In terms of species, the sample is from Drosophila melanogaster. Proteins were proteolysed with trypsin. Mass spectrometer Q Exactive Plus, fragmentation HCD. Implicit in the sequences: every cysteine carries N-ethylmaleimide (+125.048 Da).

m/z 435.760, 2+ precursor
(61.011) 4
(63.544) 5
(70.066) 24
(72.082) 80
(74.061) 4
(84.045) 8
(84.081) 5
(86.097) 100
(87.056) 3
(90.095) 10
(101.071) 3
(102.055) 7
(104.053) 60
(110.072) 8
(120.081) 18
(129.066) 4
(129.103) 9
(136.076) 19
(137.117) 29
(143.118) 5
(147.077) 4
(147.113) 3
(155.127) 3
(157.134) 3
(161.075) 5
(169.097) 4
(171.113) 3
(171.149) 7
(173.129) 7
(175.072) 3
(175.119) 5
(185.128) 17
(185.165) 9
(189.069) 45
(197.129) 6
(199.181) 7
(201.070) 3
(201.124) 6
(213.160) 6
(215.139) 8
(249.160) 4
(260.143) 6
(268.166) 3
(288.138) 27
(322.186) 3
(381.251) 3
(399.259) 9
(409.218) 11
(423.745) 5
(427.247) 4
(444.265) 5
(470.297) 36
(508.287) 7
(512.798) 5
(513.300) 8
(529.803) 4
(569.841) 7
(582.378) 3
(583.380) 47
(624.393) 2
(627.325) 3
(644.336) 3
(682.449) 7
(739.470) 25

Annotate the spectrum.
185.128: y1
399.259: y3
470.297: y4
583.380: y5
682.449: y6
739.470: y7
189.069: b2
288.138: b3
381.251: y3-H2O
161.075: a2
260.143: a3
427.247: parent-NH3(2+)
185.165: int VL-CO
197.129: int TL-H2O
213.160: int VL
215.139: int TL
72.082: imm(V)
74.061: imm(T)
86.097: imm(L/I)
104.053: imm(M)

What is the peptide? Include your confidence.
MGVLATLR(+10)
Confidence: high

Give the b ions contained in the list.
b2 and b3.